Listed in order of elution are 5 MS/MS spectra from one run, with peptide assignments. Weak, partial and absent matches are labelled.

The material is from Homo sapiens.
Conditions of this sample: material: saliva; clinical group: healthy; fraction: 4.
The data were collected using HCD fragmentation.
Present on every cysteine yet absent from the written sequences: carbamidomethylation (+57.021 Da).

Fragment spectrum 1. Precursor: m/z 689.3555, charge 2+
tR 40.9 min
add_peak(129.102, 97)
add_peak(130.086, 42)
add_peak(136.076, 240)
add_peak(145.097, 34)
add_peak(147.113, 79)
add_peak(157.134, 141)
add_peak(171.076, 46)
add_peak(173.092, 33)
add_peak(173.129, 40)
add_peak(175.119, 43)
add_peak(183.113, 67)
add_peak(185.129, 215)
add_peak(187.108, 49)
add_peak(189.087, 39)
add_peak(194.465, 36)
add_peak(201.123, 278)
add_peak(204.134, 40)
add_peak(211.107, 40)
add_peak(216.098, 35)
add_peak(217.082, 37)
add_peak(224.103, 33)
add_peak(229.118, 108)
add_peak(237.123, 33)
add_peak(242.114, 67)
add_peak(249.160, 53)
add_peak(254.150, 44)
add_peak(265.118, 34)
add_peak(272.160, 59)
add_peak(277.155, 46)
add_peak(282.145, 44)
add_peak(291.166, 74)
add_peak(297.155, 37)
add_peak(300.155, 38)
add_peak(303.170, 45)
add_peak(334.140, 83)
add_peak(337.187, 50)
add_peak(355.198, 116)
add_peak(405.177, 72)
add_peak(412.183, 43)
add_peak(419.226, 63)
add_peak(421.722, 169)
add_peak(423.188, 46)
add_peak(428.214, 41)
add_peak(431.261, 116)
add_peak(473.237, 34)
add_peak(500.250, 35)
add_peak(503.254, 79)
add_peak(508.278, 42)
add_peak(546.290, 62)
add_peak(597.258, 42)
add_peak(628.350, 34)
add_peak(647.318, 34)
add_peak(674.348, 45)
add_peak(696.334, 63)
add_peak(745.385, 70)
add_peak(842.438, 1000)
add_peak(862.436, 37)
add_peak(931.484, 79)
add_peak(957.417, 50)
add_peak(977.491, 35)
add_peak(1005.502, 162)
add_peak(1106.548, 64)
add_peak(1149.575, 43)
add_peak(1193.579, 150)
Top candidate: IASTYPAQN[Deamidated]GQVK
ID confidence: firm, 98%
Matched intensity: 61%
Cleavages seen: 9 of 12
Taxon: Homo sapiens
Assigned peaks:
- y1-H2O, 129.102
- y1-NH3, 130.086
- immonium Y, 136.076
- y1, 147.113
- a2, 157.134
- internal ST-H2O, 171.076
- b2, 185.129
- internal ST, 189.087
- internal TY-CO, 237.123
- b3-H2O, 254.150
- internal TY, 265.118
- b3, 272.160
- internal PAQ, 297.155
- b4-H2O, 355.198
- internal PAQN[Deamidated], 412.183
- y8^2, 421.722
- internal ASTY, 423.188
- y4, 431.261
- y9^2, 503.254
- y5, 546.290
- y6, 674.348
- y7, 745.385
- y8, 842.438
- y9, 1005.502
- y10, 1106.548
- y11, 1193.579

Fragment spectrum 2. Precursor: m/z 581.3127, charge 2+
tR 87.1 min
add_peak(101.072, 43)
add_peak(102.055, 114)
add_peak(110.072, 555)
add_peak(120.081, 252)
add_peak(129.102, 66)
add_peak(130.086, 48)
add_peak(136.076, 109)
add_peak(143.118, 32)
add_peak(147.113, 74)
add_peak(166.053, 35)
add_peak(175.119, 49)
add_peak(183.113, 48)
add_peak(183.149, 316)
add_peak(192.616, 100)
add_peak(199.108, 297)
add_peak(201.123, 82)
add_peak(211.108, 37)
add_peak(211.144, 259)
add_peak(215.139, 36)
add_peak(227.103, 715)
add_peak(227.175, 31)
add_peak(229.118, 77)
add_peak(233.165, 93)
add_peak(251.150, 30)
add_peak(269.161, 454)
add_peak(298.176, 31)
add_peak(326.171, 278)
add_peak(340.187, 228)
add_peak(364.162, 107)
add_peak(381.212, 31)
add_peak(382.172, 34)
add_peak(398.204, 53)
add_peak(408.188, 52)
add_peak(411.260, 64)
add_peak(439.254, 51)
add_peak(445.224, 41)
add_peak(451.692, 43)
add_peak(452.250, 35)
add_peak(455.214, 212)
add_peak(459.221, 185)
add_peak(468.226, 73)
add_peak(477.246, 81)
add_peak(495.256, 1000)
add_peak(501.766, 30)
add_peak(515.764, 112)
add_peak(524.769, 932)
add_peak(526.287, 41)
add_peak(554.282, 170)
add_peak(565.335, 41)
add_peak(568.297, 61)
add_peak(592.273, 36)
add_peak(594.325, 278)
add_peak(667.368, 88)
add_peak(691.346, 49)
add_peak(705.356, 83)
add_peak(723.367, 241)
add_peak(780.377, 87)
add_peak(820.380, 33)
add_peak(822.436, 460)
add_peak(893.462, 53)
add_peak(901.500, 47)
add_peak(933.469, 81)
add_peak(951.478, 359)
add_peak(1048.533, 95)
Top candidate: LPEVEVPQ[Deamidated]HL
ID confidence: firm, 99%
Matched intensity: 81%
Cleavages seen: 9 of 9
Taxon: Homo sapiens
Assigned peaks:
- immonium E, 102.055
- immonium H, 110.072
- a2, 183.149
- internal PE-CO, 199.108
- internal EV-CO, 201.123
- internal EV-H2O, 211.108
- b2, 211.144
- internal PE, 227.103
- internal EV, 229.118
- y2-H2O, 251.150
- y2, 269.161
- internal PEV, 326.171
- b3, 340.187
- internal PQ[Deamidated]H, 364.162
- y3, 398.204
- a4, 411.260
- b4, 439.254
- internal PEVE, 455.214
- y4-H2O, 477.246
- y4, 495.256
- b9^2, 515.764
- y9^2, 524.769
- internal PEVEV, 554.282
- b5, 568.297
- y5, 594.325
- b6, 667.368
- y6-H2O, 705.356
- y6, 723.367
- y7, 822.436
- b8, 893.462
- y8-H2O, 933.469
- y8, 951.478
- y9, 1048.533

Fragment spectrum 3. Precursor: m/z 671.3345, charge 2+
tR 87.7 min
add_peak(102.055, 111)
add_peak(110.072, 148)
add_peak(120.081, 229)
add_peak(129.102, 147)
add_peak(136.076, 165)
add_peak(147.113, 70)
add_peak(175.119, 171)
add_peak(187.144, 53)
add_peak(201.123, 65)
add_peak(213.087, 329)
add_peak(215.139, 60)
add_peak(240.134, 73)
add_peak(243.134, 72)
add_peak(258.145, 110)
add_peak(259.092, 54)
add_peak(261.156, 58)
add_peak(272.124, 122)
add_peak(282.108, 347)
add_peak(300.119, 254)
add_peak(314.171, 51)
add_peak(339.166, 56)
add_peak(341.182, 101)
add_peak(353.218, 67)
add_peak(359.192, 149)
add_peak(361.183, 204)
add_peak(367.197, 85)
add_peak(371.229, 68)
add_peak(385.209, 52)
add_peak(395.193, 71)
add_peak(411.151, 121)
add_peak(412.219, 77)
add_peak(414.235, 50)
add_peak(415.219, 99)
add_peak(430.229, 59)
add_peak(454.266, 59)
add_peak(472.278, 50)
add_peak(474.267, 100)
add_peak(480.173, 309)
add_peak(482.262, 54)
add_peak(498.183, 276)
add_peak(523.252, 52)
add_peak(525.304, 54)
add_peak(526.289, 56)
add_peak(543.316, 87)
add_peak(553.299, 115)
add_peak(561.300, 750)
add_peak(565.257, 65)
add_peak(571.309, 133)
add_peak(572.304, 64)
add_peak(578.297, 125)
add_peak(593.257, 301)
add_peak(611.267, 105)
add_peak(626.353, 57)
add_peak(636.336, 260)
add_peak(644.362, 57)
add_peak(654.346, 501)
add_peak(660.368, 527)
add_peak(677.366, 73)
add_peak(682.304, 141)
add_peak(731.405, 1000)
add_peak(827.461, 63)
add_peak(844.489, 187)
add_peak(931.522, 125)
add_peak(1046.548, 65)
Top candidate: [Gln->pyro-Glu]-QSPDSLAVSLGER
ID confidence: firm, 99%
Matched intensity: 61%
Cleavages seen: 10 of 12
Taxon: Homo sapiens
Assigned peaks:
- immonium E, 102.055
- y1, 175.119
- internal SL, 201.123
- internal PD, 213.087
- internal AVS-H2O, 240.134
- internal AVS, 258.145
- internal SPD-H2O, 282.108
- internal SPD, 300.119
- y3, 361.183
- internal SLAV, 371.229
- b4, 411.151
- y8-NH3^2, 414.235
- y4, 474.267
- b5-H2O, 480.173
- b5, 498.183
- y5, 561.300
- y11^2, 572.304
- b6-H2O, 593.257
- b6, 611.267
- y6, 660.368
- b7, 682.304
- y7, 731.405
- y8-NH3, 827.461
- y8, 844.489
- y9, 931.522
- y10, 1046.548

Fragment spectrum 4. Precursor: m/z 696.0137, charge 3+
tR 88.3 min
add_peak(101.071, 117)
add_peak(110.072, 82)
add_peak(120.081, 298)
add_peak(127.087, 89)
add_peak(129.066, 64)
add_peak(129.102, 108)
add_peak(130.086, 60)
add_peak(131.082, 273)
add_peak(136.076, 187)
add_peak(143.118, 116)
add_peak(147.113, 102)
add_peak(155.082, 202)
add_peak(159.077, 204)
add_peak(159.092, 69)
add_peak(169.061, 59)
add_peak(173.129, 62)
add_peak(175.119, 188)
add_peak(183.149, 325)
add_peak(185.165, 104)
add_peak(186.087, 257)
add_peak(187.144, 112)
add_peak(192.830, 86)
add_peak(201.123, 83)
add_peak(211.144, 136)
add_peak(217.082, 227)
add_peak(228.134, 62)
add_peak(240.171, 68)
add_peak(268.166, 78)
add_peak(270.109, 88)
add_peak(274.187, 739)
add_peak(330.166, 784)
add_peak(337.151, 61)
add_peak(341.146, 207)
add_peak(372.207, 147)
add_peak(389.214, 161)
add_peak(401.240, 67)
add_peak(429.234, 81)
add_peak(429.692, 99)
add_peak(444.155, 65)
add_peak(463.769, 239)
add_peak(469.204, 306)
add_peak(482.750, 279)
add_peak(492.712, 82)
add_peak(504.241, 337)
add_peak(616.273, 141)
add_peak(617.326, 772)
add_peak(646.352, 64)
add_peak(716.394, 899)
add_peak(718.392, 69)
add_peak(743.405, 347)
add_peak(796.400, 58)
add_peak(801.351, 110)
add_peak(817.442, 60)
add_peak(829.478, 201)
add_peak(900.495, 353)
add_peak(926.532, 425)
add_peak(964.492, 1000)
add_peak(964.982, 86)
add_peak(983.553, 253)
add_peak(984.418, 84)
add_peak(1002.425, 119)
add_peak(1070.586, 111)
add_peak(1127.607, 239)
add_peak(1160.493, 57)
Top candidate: SAPGN[Deamidated]AQFGQGSGPIVLDDVR
ID confidence: tentative, 45%
Close rivals: SAPGNAQ[Deamidated]FGQGSGPIVLDDVR - speculative, 25%; SAPGNAQFGQ[Deamidated]GSGPIVLDDVR - speculative, 25%
Taxon: Homo sapiens
Assigned peaks (first sequence):
- immonium Q, 101.071
- immonium F, 120.081
- internal PG-CO, 127.087
- a2, 131.082
- internal PG, 155.082
- b2, 159.077
- y1, 175.119
- internal PI-CO, 183.149
- internal GQ, 186.087
- internal PI, 211.144
- a3, 228.134
- internal GPI, 268.166
- internal PGN[Deamidated], 270.109
- y2, 274.187
- internal APGN[Deamidated], 341.146
- y3, 389.214
- y8^2, 463.769
- internal PGN[Deamidated]AQ, 469.204
- y4, 504.241
- internal PGN[Deamidated]AQF, 616.273
- y5, 617.326
- y6, 716.394
- y7, 829.478
- y8, 926.532
- y9, 983.553
- y10, 1070.586
- y11, 1127.607
- b13, 1160.493

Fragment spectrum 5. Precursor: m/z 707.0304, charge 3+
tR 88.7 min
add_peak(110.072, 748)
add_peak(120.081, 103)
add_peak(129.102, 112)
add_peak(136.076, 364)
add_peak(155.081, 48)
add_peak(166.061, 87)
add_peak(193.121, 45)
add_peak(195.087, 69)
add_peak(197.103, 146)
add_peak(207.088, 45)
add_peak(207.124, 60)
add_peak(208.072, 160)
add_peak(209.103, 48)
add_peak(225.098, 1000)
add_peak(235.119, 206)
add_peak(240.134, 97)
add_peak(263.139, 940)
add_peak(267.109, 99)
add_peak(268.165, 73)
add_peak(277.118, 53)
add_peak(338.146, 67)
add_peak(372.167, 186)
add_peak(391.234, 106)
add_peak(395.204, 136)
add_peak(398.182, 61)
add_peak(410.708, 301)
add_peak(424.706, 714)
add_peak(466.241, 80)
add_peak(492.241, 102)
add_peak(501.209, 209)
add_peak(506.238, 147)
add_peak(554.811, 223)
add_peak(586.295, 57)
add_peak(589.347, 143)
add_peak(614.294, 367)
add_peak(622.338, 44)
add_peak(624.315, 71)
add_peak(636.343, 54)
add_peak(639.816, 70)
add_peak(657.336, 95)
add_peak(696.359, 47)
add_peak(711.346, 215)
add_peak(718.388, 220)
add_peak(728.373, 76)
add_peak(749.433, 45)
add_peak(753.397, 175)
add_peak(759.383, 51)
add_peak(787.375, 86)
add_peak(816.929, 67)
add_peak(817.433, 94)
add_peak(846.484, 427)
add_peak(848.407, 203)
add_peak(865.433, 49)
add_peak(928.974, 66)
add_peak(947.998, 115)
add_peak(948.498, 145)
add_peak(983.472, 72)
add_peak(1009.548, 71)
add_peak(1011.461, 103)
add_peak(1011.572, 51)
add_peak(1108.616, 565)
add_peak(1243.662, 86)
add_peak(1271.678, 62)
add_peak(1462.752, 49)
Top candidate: SHFELPHYPGLLAHQ[Deamidated]KPF
ID confidence: firm, 99%
Matched intensity: 79%
Cleavages seen: 13 of 17
Taxon: Homo sapiens
Assigned peaks:
- immonium H, 110.072
- immonium F, 120.081
- immonium Y, 136.076
- internal PG, 155.081
- a2, 197.103
- b2-H2O, 207.088
- internal PH-CO, 207.124
- internal AH, 209.103
- b2, 225.098
- internal PH, 235.119
- y2, 263.139
- internal HQ[Deamidated], 267.109
- internal PGL, 268.165
- internal FE, 277.118
- internal AHQ[Deamidated], 338.146
- b3, 372.167
- y3, 391.234
- internal HQ[Deamidated]K, 395.204
- internal PHY, 398.182
- b7^2, 424.706
- internal AHQ[Deamidated]K, 466.241
- b4, 501.209
- b8^2, 506.238
- y10^2, 554.811
- a5, 586.295
- internal PGLLAH, 589.347
- b5, 614.294
- y11^2, 636.343
- b11^2, 639.816
- y5, 657.336
- b12^2, 696.359
- b6, 711.346
- y6, 728.373
- y13^2, 753.397
- b7, 848.407
- b16^2, 928.974
- y16^2, 947.998
- y16^2 13C, 948.498
- a8, 983.472
- b8, 1011.461
- y9, 1011.572
- y10, 1108.616
- y11, 1271.678
- b13, 1462.752